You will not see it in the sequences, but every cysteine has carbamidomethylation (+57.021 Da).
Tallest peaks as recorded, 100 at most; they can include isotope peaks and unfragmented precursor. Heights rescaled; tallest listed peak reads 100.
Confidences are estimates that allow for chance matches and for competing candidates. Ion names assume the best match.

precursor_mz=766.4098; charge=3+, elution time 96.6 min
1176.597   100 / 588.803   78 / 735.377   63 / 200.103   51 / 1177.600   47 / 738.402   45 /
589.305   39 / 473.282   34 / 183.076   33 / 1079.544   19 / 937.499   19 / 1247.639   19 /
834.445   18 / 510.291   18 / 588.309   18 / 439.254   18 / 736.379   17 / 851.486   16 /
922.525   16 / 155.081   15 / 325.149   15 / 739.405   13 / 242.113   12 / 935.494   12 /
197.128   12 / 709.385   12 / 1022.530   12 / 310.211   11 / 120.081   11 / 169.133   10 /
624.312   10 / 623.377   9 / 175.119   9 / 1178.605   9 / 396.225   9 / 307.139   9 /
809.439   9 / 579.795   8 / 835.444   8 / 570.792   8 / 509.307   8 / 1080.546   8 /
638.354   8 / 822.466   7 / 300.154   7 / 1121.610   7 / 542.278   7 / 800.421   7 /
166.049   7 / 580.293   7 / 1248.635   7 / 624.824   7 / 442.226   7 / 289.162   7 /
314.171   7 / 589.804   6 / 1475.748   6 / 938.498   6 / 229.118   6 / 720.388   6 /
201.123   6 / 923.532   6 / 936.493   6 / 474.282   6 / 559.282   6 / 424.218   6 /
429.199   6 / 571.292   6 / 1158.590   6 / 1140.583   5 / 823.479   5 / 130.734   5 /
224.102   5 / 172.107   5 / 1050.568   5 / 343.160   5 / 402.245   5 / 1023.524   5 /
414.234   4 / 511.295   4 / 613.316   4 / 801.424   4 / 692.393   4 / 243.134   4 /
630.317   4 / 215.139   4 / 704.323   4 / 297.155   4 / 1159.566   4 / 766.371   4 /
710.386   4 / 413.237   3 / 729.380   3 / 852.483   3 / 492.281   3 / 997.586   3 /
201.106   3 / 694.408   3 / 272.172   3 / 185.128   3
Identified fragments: 120.081 [imm F] | 155.081 [internal PG] | 169.133 [internal PV-CO] | 172.107 [a2] | 175.119 [y1] | 183.076 [b2-NH3] | 185.128 [internal AL] | 197.128 [internal PV] | 200.103 [b2] | 201.106 [b2 13C] | 201.123 [internal TV] | 215.139 [internal LE-CO] | 224.102 [internal PGS-H2O] | 229.118 [internal LD] | 242.113 [internal PGS] | 243.134 [internal LE] | 289.162 [y2] | 297.155 [b3] | 300.154 [internal ALD] | 310.211 [internal PVL] | 314.171 [internal LEA] | 343.160 [internal PGST] | 396.225 [b4] | 402.245 [y3] | 413.237 [internal VLEA] | 429.199 [internal EALD] | 439.254 [internal PVLE] | 442.226 [internal PGSTV] | 473.282 [y4] | 474.282 [y4 13C] | 492.281 [b5-NH3] | 509.307 [b5] | 510.291 [internal PVLEA] | 511.295 [internal PVLEA 13C] | 579.795 [y11-H2O++] | 580.293 [y11-H2O++ 13C] | 588.309 [y5] | 588.803 [y11++] | 589.305 [y11++ 13C] | 589.804 [y11++ 13C2] | 623.377 [internal PVLEAL] | 638.354 [b6] | 709.385 [b7] | 710.386 [b7 13C] | 735.377 [y6] | 736.379 [y6 13C] | 822.466 [b8] | 834.445 [y7] | 835.444 [y7 13C] | 935.494 [y8] | 936.493 [y8 13C] | 937.499 [b9] | 938.498 [b9 13C] | 1022.530 [y9] | 1023.524 [y9 13C] | 1079.544 [y10] | 1080.546 [y10 13C] | 1121.610 [b11] | 1158.590 [y11-H2O] | 1159.566 [y11-NH3] | 1176.597 [y11] | 1177.600 [y11 13C] | 1178.605 [y11 13C2] | 1247.639 [y12] | 1248.635 [y12 13C] | 1475.748 [y14]
Ranked matches:
1. AQPVLEALDIAPGSTVFDALNR - 0.99
Modified residues: none | Formula: C102H165N27O33 | Cleavages seen: 20 of 21 | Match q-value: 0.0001 | Protein: phosphoribosylformylglycinamidine synthase (AXG93_2015s1190, A0A176W4C9) | Location: 752-773 | Species: Marchantia polymorpha | Measured neutral mass: 2296.208 Da | Order taken from the database: A1-Q2

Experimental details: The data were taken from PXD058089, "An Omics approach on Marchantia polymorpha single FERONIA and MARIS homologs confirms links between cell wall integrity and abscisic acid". The sample is from Marchantia polymorpha. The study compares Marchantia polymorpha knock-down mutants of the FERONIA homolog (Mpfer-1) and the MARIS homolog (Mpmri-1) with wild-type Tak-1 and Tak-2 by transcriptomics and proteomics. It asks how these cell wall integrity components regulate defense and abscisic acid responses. Recorded for this sample: run type: fraction series; material: thallus with rhizoids; pooled conditions: Tak-1, Tak-2, Mpfer-1, Mpmri-1; extract: strong cation exchange fractionation; fraction: SCX fraction 7. enzyme=trypsin. Instrument and fragmentation method: Q Exactive Plus, HCD.